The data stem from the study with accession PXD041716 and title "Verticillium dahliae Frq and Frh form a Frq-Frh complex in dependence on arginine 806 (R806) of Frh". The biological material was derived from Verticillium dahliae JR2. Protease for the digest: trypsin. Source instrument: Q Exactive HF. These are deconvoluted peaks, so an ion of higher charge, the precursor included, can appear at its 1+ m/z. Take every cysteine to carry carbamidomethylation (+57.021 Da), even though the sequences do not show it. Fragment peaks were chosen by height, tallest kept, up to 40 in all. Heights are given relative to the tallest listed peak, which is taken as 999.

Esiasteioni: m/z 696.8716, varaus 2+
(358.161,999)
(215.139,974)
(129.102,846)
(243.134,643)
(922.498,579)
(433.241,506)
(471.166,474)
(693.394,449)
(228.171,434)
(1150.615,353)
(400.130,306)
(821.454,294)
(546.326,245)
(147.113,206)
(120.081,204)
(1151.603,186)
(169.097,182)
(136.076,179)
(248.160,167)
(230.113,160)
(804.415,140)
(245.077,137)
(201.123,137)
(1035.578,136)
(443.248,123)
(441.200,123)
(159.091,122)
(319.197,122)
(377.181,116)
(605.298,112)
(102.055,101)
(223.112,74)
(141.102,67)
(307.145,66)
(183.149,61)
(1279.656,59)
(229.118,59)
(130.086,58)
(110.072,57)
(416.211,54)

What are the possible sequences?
{"IEDLTQFINATK": "99%"}

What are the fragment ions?
  102.055 imm. E
  120.081 imm. F
  129.102 y1-H2O
  130.086 y1-NH3
  147.113 y1
  201.123 DL-CO internal
  215.139 a2
  229.118 DL internal
  230.113 TQ internal
  243.134 b2
  245.077 ED internal
  248.160 y2
  319.197 y3
  358.161 b3
  377.181 TQF internal
  416.211 y4-NH3
  433.241 y4
  546.326 y5
  693.394 y6
  821.454 y7
  922.498 y8
  1035.578 y9
  1150.615 y10
  1279.656 y11

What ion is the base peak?
The ion observed at m/z 358.161 is b3. It represents the first 3 residues (IED), charge 1+.

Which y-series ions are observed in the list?
y1, y2, y3, y4, y5, y6, y7, y8, y9, y10 and y11.

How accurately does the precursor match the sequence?
The calculated m/z comes out at 696.8721, for an error of -0.7 ppm.